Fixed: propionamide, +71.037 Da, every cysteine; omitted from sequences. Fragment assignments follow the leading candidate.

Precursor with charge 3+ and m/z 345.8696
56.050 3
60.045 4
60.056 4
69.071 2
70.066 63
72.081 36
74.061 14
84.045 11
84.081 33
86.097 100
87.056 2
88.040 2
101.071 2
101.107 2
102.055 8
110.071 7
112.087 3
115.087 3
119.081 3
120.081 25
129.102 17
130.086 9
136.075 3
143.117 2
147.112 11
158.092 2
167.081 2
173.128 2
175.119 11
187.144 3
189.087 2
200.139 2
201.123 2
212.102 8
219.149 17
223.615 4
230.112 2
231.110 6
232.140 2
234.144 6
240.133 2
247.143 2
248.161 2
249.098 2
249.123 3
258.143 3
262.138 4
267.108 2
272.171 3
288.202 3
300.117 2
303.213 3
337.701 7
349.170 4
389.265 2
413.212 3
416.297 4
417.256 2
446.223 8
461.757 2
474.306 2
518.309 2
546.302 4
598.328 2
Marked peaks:
147.112 y1 +K
74.061 y1 2+
413.212 y3 +HE
598.328 y5 +GK
461.757 y8 2+ +PNL
129.102 y1-H2O
130.086 y1-NH3
258.143 y2-H2O
212.102 internal PN
249.098 internal HE-H2O
267.108 internal HE
70.066 Imm-P
84.045 Imm-E-H2O
84.081 Imm-K-NH3
86.097 Imm-L/I
87.056 Imm-N
101.107 Imm-K
102.055 Imm-E
110.071 Imm-H
Peptide: LPNLGKHEK [fairly confident, 90%]
PTMs: none
Calculated monoisotopic mass: 1034.5873 Da
Backbone bonds with an ion: 4 of 8
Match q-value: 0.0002
Taxon: Homo sapiens
Measured neutral mass: 1034.587 Da
Order taken from the database: P2-L4, G5-K6, H7-E8

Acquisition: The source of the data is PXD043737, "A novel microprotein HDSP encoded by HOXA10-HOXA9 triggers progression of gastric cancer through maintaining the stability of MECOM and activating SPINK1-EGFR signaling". The sample comes from Homo sapiens. For digestion, trypsin was used. The mass spectrometer used was Q Exactive HF, with HCD as the fragmentation method.